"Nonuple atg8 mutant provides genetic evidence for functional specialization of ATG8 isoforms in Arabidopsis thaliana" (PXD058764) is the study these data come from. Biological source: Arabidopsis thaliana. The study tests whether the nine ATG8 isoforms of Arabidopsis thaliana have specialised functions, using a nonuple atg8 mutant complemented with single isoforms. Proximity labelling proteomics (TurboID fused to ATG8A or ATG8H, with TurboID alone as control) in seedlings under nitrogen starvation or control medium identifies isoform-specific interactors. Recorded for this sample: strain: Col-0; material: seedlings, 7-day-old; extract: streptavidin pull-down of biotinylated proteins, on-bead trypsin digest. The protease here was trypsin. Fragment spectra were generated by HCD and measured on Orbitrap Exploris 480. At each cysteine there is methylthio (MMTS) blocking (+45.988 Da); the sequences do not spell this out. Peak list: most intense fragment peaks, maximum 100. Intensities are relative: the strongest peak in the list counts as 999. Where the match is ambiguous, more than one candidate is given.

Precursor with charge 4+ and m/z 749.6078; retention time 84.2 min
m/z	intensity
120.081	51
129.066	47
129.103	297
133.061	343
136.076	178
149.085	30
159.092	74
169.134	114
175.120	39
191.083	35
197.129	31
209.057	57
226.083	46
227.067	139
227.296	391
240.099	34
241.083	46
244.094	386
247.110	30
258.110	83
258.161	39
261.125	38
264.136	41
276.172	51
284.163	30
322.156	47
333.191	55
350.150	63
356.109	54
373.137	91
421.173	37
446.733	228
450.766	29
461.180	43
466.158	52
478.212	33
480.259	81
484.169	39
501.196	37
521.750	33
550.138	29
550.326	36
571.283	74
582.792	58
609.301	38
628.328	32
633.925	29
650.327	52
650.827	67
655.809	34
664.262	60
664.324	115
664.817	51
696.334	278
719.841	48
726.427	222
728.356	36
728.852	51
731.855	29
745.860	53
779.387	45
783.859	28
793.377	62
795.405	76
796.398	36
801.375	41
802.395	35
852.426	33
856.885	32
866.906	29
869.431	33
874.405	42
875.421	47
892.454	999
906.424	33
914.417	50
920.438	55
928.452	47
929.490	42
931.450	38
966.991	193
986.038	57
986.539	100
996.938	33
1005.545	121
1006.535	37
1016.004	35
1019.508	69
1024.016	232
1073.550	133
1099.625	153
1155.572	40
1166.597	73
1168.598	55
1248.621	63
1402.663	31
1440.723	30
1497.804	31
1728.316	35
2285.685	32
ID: DQEQYWVNPNRPYHYIPVSEFASR
Match confidence: 99%
Modified residues: none
Elemental formula: C137H191N37O40
Monoisotopic mass: 2994.4049 Da
Precursor mass error: -0.9 ppm
Bonds covered: 16 of 23
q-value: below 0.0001
Neutral mass: 2994.402 Da
Stretches of unproven order: D1-Q2, P9-H14, A22-S23
Fragment matches:
mz,ion
892.454,y(8)
244.094,b(2)
696.334,y(6)
1024.016,y(17)^2+
446.733,y(8)^2+
966.991,y(16)^2+
136.076,imm. Y
227.067,b(2)-NH3
1073.550,y(18)^2+
1005.545,y(9)
169.134,internal-PV-CO
373.137,b(3)
258.110,internal-QE
480.259,y(4)
795.405,y(7)
159.092,imm. W
1166.597,y(19)^2+
350.150,internal-YW
664.262,b(5)
333.191,y(3)
1168.598,y(10)
356.109,b(3)-NH3
120.081,imm. F
914.417,b(14)^2+
875.421,y(8)-NH3
322.156,internal-YW-CO
226.083,b(2)-H2O
484.169,b(4)-NH3
175.120,y(1)
261.125,internal-PY
609.301,y(5)
421.173,internal-EQY
501.196,b(4)
240.099,internal-QE-H2O
478.212,internal-QYW
628.328,internal-PNRPY
197.129,internal-PV
284.163,internal-PVS